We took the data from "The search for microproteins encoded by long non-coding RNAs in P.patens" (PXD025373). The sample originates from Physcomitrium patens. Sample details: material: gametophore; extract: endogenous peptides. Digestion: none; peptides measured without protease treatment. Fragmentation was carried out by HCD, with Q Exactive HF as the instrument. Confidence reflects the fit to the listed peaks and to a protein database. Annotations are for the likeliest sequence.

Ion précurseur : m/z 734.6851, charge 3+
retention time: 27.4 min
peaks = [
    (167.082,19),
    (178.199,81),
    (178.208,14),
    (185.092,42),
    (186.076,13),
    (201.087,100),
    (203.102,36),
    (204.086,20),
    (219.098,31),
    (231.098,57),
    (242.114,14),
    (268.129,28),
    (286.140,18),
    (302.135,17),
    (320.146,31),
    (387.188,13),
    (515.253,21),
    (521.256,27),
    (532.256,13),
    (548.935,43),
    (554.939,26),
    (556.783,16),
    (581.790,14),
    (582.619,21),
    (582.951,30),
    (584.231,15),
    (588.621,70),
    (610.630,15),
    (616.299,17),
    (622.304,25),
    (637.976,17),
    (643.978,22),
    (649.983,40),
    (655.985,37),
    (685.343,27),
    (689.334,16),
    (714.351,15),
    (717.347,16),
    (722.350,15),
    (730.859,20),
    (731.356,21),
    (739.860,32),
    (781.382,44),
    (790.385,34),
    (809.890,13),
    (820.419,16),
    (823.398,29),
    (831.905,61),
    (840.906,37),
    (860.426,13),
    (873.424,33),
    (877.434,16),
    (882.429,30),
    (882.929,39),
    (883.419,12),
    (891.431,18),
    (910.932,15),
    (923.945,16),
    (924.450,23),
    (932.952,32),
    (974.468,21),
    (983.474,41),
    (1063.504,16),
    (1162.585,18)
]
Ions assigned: y(2)-H2O (201.087); b(15)-H2O 2+ (831.905); b(14)-H2O 2+ (781.382); b(18)-H2O 2+ (983.474); b(16)-H2O 2+ M+1 (882.929); b(15) 2+ (840.906); b(14) 2+ (790.385); b(13) 2+ (739.860); b(17)-H2O 2+ (932.952); y(3) (320.146); y(2) (219.098); b(16)-H2O 2+ (882.429); b(13)-H2O 2+ M+1 (731.356); b(13)-H2O 2+ (730.859); b(16) 2+ (891.431); y(3)-H2O (302.135); b(12) 2+ (689.334); b(7) (820.419); b(9) (1063.504); b(10) 2+ (581.790); b(9) 2+ (532.256)
Likeliest peptide: SDDKKFVQDVNTTTTTTTEA
Confidence in the match: firm, 99%
Chemical formula: C91H148N24O39 | Calculated monoisotopic mass: 2201.0336 Da | Backbone bonds with an ion: 10 of 19 | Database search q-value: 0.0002 | From protein: Uncharacterized protein (LOC112291213, A0A2K1JGM8) | Species: Physcomitrium patens | Measured neutral mass: 2201.033 Da